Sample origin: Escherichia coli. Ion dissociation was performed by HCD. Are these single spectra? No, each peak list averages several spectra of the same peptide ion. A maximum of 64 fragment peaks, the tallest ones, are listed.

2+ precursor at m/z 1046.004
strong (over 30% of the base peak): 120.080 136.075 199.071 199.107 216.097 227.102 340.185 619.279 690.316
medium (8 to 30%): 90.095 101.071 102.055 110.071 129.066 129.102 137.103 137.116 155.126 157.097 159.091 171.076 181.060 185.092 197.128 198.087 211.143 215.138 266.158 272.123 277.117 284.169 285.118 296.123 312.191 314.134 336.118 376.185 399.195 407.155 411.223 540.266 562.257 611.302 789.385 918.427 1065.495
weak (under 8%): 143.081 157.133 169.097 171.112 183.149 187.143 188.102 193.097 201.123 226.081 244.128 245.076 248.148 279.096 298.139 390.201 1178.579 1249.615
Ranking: {"NTSPEIAEAIFEVAGYDEK[+8.0142]": "99%"}
Mods: a heavy SILAC label on K19
Theoretical neutral mass: 2089.9935 Da
Protein match: Uncharacterized protein YccJ (yccJ, P0AB14)
Ions assigned: 155.126 [y1] | 284.169 [y2] | 399.195 [y3] | 562.257 [y4] | 619.279 [y5] | 690.316 [y6] | 789.385 [y7] | 918.427 [y8] | 1065.495 [y9] | 1178.579 [y10] | 1249.615 [y11] | 216.097 [b2] | 137.116 [y1-H2O] | 266.158 [y2-H2O] | 198.087 [b2-H2O] | 199.071 [b2-NH3] | 285.118 [b3-H2O] | 188.102 [a2] | 101.071 [int(AG-CO)] | 129.066 [int(AG)] | 157.097 [int(SP-CO)] | 171.112 [int(VA)] | 185.092 [int(SP)] | 199.107 [int(PE-CO)] | 227.102 [int(PE)] | 245.076 [int(DE)] | 272.123 [int(AEA)] | 277.117 [int(FE)] | 279.096 [int(YD)] | 296.123 [int(SPE-H2O)] | 314.134 [int(SPE)] | 336.118 [int(GYD)] | 340.185 [int(PEI)] | 376.185 [int(FEV)] | 390.201 [int(IFE)] | 407.155 [int(AGYD)] | 411.223 [int(PEIA)] | 540.266 [int(PEIAE)] | 611.302 [int(PEIAEA)] | 102.055 [Imm-E] | 120.080 [Imm-F] | 136.075 [Imm-Y]